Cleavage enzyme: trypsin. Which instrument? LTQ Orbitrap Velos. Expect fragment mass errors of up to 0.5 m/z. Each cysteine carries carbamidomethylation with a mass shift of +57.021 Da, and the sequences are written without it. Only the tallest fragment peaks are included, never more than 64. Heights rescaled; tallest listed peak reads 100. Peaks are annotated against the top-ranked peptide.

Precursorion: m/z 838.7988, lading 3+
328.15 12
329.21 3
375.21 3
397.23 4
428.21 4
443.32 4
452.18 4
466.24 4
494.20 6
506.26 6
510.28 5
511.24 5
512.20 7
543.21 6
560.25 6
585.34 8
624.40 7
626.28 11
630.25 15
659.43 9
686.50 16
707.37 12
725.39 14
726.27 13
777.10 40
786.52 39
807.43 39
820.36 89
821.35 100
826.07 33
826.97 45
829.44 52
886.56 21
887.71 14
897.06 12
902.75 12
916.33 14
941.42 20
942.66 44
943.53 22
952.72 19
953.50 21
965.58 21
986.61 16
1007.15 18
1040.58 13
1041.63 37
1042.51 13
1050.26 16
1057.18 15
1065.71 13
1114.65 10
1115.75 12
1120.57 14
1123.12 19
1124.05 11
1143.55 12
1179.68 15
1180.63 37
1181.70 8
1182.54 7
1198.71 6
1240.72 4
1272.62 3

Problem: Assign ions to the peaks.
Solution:
y3-H2O: 397.23
y4: 543.21
y5: 630.25
y12++ or b14-H2O++: 707.37
y6-H2O: 725.39
y14++: 820.36
b17++: 886.56
y16++: 916.33
y8-NH3: 953.50
b19++: 986.61
b20-H2O++: 1041.63
y19-H2O++: 1057.18
y20++: 1123.12
y21++ or y10-NH3: 1179.68
b22++: 1180.63

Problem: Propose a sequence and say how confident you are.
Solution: VGNLTVVGK[Label:13C(6)15N(2)]EPESILQVLSQMEK[Label:13C(6)15N(2)] 99%

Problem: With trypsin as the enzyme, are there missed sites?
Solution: Missed sites: 0.

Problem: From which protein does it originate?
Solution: Aspartate aminotransferase, cytoplasmic (GOT1, P17174), residues 268 to 290.

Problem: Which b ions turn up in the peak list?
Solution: b17, b19 and b22.

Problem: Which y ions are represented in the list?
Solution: y4, y5, y14, y16 and y20.